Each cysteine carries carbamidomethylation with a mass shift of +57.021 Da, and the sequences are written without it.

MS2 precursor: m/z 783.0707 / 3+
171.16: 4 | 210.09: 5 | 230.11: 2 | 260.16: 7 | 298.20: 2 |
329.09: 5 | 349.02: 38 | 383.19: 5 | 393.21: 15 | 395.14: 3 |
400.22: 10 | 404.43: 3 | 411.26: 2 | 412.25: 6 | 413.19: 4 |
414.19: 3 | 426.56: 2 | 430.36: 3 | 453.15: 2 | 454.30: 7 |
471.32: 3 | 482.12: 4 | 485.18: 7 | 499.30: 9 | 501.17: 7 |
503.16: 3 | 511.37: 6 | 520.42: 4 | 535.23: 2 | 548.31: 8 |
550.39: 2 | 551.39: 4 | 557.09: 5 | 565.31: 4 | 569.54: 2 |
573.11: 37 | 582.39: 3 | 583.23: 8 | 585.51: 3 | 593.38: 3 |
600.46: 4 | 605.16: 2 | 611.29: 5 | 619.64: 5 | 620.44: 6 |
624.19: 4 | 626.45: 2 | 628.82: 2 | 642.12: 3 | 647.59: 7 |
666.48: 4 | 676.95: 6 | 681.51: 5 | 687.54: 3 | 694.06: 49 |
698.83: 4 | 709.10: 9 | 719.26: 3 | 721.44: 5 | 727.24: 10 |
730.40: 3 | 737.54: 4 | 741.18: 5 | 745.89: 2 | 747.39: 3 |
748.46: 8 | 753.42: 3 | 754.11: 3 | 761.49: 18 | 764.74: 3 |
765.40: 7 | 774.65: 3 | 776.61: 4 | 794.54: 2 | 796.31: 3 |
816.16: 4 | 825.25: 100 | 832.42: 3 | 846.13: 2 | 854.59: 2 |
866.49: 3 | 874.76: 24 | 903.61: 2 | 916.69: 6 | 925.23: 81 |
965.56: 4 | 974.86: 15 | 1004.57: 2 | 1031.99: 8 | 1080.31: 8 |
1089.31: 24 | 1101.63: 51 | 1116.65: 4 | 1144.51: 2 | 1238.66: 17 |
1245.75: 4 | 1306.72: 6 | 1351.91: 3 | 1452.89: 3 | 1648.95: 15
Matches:
1) AVDNVTVPVTLHPKDGNADQTR	99%
Modifications: none
Monoisotopic mass: 2346.1928 Da
Matched intensity: 51%
Assignments: 825.25 -> y15^2; 925.23 -> y17^2; 1101.63 -> y10; 874.76 -> y16^2; 1089.31 -> y20^2; 761.49 -> y7; 1238.66 -> y11; 974.86 -> y18^2; 1648.95 -> y15; 727.24 -> y13^2; 400.22 -> b4; 499.30 -> b5; 1031.99 -> y19^2; 1080.31 -> y20-H2O^2; 260.16 -> y4^2; 383.19 -> b4-NH3; 681.51 -> b7-H2O; 776.61 -> y14^2; 600.46 -> b6; 551.39 -> y10^2; 171.16 -> b2; 404.43 -> y3; 1452.89 -> y13; 582.39 -> b6-H2O; 1004.57 -> y9

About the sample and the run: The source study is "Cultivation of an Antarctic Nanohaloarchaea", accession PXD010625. Sample conditions: run type: fraction series; organism: Candidatus Nanohaloarchaeum antarcticus with Halorubrum lacusprofundi (enrichment co-culture); material: cells (whole cell protein extract); extract: SDS-PAGE gel slice, in-gel trypsin digest; fraction: gel slice above 315 kDa. Digestion enzyme: trypsin. The data come from Orbitrap Fusion Lumos. Fragment tolerance: 0.5 m/z.